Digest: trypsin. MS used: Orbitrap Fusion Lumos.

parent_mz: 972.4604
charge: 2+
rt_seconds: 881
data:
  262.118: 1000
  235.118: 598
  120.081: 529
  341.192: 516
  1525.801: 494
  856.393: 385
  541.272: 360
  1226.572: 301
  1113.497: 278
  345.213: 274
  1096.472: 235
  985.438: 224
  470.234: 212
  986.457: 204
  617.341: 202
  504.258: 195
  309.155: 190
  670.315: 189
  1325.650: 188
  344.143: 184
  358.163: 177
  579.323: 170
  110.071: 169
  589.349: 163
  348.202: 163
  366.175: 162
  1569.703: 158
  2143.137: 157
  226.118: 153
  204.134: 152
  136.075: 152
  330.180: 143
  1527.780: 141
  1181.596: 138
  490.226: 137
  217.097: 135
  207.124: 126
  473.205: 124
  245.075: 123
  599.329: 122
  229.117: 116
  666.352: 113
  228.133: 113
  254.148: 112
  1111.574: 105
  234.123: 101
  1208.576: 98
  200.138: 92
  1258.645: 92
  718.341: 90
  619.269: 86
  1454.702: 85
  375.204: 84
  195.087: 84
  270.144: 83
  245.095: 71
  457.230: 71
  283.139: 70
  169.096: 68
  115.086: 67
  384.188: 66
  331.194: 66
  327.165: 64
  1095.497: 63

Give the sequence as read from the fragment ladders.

Precursor m/z 972.4604 at 2+ works out to 1942.906 Da neutral mass.

We read the y series from the C-terminus, starting from water plus a proton (19.018):
y2 204.134: +185.116 = a gap (could be G + K, in either order)
y3 341.192: +137.058 = H
y4 470.234: +129.042 = E
y5 541.272: +71.038 = A
y6 670.315: +129.043 = E
y7 856.393: +186.078 = W
y8 985.438: +129.045 = E
y9 1113.497: +128.059 = Q
y10 1226.572: +113.075 = L/I
y11 1325.650: +99.078 = V
y12 1454.702: +129.052 = E
From the last y ion to the whole peptide (MH+): 489.21 = a gap (residues unknown)

b ladder, read from the N-terminal end, beginning with a proton (1.007):
b2 262.118: +261.111 = a gap (could be F + N, in either order)
b3 375.204: +113.086 = L/I
b4 490.226: +115.022 = D
b5 619.269: +129.043 = E
b6 718.341: +99.072 = V

Reading, N- to C-terminus: {261.111}LDEVLQEWEAEH{185.116} (unresolved stretches are given as masses). Each L may be isoleucine.

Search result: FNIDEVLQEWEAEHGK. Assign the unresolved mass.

261.111 Da is FN, whose residues add up to 261.111.
185.116 Da is GK, whose residues add up to 185.116.
The peptide's calculated mass is 1942.906 Da.

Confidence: 0.99
Ion assignments:
262.118	b2+
120.081	imm. F
341.192	y3+
856.393	y7+
541.272	y5+
1226.572	y10+
1113.497	y9+
1096.472	y9-NH3+
985.438	y8+
470.234	y4+
670.315	y6+
1325.650	y11+
344.143	internal DEV
358.163	internal IDE
110.071	imm. H
1569.703	y13+
204.134	y2+
490.226	b4+
473.205	b4-NH3+
245.075	internal DE
229.117	internal ID
228.133	internal NI
234.123	a2+
1208.576	y10-H2O+
200.138	internal NI-CO
718.341	b6+
619.269	b5+
1454.702	y12+
375.204	b3+
195.087	internal HG
245.095	b2-NH3+
457.230	internal IDEV
1095.497	y9-H2O+